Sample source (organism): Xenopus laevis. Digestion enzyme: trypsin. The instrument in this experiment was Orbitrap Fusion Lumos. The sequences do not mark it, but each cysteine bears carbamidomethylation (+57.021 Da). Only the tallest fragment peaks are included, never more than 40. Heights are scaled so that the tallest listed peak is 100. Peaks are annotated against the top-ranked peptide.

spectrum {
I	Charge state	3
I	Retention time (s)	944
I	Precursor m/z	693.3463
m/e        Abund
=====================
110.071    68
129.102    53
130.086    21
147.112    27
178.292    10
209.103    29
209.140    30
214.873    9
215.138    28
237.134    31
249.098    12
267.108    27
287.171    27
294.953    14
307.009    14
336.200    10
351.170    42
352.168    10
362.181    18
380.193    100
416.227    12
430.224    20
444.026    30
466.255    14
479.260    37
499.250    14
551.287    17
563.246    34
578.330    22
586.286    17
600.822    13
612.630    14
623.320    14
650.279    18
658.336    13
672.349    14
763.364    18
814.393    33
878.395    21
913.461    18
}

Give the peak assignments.
  110.071 immonium H
  129.102 y1-H2O
  130.086 y1-NH3
  147.112 y1
  209.140 internal HV-CO
  215.138 a2
  237.134 internal HV
  249.098 internal EH-H2O
  267.108 internal EH
  287.171 y3-CH4SO
  336.200 internal HVV
  351.170 y3
  362.181 b3-H2O
  380.193 b3
  479.260 b4
  499.250 y5-CH4SO
  551.287 b9++
  563.246 y5
  578.330 b5
  586.286 y6-CH4SO
  600.822 b10++
  650.279 y6
  658.336 b11++
  763.364 y7
  814.393 y8-CH4SO
  878.395 y8
  913.461 y9-CH4SO

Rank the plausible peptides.
LEHVVKEEHVDISPDGM(+15.99)K [very strong, 99%]

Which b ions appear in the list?
b3, b4, b5, b9, b10 and b11.

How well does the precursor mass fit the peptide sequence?
That is an error of +1.0 ppm, since the calculated m/z is 693.3456.

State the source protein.
Activator 1 subunit 5 (rfc5.S, Q6GQ59), residues 181 to 198; number of other genes with the same peptide: 1.